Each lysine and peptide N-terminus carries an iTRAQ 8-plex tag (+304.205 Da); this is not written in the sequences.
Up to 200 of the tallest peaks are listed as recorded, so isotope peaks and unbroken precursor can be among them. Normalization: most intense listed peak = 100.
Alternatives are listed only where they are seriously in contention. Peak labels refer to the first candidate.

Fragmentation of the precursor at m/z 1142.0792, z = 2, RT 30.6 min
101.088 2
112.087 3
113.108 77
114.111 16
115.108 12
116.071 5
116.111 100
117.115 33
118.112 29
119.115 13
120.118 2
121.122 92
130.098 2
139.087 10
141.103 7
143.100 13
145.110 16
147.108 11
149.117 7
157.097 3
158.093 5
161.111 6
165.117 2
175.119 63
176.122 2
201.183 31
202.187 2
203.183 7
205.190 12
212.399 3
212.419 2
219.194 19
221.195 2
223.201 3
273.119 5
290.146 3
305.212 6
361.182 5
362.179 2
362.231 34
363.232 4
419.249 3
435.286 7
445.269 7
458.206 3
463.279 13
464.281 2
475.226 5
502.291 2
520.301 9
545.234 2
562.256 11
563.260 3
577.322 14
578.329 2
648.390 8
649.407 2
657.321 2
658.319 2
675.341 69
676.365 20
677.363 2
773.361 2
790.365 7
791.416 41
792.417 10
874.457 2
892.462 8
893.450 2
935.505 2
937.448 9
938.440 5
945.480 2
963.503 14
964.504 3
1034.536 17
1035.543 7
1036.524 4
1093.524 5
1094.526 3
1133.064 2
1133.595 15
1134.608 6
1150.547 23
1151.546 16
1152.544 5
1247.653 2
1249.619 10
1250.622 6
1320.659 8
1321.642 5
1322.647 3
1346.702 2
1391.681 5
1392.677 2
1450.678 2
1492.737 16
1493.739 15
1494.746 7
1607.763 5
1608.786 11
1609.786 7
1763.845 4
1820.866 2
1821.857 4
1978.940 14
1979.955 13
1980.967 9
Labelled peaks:
175.119  y1
290.146  y2
361.182  y3
475.226  y4
562.256  y5
675.341  y6
790.365  y7
937.448  y8
1093.524  y10
1150.547  y11
1249.619  y12
1320.659  y13
1391.681  y14
1492.737  y15
1607.763  y16
1763.845  y18
1820.866  y19
362.231  b1
463.279  b2
520.301  b3
577.322  b4
791.416  b6
892.462  b7
963.503  b8
1034.536  b9
1133.595  b10
1247.653  b12
1346.702  b13
1608.786  b15
158.093  y1-NH3
273.119  y2-NH3
458.206  y4-NH3
545.234  y5-NH3
657.321  y6-H2O
445.269  b2-H2O
502.291  b3-H2O
874.457  b7-H2O
945.480  b8-H2O
435.286  a2
935.505  a8
1133.064  parent-H2O^2
157.097  internal GV
112.087  imm. R-NH3
305.212  intact tag
113.108  reporter
114.111  reporter
115.108  reporter
116.111  reporter
117.115  reporter
118.112  reporter
119.115  reporter
120.118  reporter
121.122  reporter
176.122  y1 13C
363.232  b1 13C
464.281  b2 13C
563.260  y5 13C
578.329  b4 13C
658.319  y6-H2O 13C
792.417  b6 13C
964.504  b8 13C
1035.543  b9 13C
1094.526  y10 13C
1134.608  b10 13C
1151.546  y11 13C
1152.544  y11 13C2
1250.622  y12 13C
1392.677  y14 13C
1493.739  y15 13C
1494.746  y15 13C2
1609.786  b15 13C
1821.857  y19 13C
Top hit: GTGGVDTAAVGGVFDISNADR, confident, 99%
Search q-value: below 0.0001

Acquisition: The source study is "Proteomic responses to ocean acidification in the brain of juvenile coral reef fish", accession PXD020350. This sample is of Acanthochromis polyacanthus origin. Conditions of this sample: material: whole brain; time: juvenile, 5 weeks old; extract: protein, tryptic peptides, SCX fractionated; mixed channels: control and elevated CO2 (short-term, long-term, inter-generational) for sensitive and tolerant parental phenotypes. The enzyme used for digestion was trypsin. The instrument in this experiment was Q Exactive HF.